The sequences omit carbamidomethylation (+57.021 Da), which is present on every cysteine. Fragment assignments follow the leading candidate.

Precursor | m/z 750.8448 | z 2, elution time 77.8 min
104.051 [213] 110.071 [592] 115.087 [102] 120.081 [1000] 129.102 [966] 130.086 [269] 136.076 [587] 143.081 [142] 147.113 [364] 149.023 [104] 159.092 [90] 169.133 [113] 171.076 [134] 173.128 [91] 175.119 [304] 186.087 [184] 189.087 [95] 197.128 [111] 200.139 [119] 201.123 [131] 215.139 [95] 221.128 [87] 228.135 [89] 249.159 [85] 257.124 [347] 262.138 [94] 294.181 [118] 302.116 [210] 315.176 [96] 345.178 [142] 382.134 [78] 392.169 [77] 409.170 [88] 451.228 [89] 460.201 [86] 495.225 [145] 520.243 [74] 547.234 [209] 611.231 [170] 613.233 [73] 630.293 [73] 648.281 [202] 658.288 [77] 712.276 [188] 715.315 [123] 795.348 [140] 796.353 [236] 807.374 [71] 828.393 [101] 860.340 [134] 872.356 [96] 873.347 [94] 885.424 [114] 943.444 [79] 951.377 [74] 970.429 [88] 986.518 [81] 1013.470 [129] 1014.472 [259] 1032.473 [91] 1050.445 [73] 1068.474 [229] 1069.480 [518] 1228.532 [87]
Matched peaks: {"175.12": "y1 +R", "392.17": "y3 +GC", "872.36": "y7", "1068.47": "y9 +PV", "189.09": "b2 +ST", "171.08": "b2-H2O", "302.12": "b3-H2O", "104.05": "immonium M", "136.08": "immonium Y"}
Best candidate: STMLPVTYSEGCR (confidence 90%)
Precursor error: +0.1 ppm
Matched intensity: 17%
Backbone bonds with an ion: 5 of 12
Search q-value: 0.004
Source protein: Putative rac gtpase (G4VMJ9)
Location: 128-140
Organism: Schistosoma mansoni
Stretches of unproven order: S1-T2, M3-L4, P5-V6, T7-E10, G11-C12

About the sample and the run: This one is from Schistosoma mansoni. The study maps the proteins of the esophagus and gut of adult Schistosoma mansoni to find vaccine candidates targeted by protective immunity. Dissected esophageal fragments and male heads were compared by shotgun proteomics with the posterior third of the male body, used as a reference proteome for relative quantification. Sample details: material: male posterior third (back end); time: adult, 45 days after mouse infection; sex: male. Protein digestion was performed with trypsin.